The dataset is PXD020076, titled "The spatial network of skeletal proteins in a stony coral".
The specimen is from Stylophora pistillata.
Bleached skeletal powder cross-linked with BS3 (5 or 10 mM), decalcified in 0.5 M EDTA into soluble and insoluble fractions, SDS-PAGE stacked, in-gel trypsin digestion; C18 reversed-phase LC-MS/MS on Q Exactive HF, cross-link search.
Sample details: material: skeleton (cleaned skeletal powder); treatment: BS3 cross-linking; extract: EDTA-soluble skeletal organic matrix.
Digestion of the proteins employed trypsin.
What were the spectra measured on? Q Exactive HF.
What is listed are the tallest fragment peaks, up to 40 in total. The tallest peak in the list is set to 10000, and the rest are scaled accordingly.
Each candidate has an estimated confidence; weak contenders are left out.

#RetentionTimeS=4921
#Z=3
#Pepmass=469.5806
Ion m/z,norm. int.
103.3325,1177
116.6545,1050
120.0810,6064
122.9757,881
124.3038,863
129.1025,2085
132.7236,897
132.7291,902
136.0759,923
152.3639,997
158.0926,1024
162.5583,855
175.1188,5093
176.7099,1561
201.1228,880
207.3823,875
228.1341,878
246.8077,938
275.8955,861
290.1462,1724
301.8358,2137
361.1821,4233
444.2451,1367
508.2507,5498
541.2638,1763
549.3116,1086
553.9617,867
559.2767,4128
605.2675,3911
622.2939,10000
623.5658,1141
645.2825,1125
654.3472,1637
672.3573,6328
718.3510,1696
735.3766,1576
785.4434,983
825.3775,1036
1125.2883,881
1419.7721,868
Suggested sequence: KTVDDILNFADR (prob. 99%)
PTMs: none
Formula: C61H99N17O21
Calculated monoisotopic mass: 1405.7201 Da
Precursor error: -0.1 ppm
Explained intensity: 71%
Bonds covered: 8 of 11
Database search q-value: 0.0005
Species: Stylophora pistillata
Peak labels:
m/z 120.0810: Imm-F
m/z 158.0926: y1-17
m/z 175.1188: y1
m/z 201.1228: TV internal
m/z 228.1341: LN internal
m/z 290.1462: y2
m/z 361.1821: y3
m/z 444.2451: b4
m/z 508.2507: y4
m/z 541.2638: b5-18
m/z 559.2767: b5
m/z 605.2675: y5-17
m/z 622.2939: y5
m/z 654.3472: b6-18
m/z 672.3573: b6
m/z 718.3510: y6-17
m/z 735.3766: y6
m/z 785.4434: b7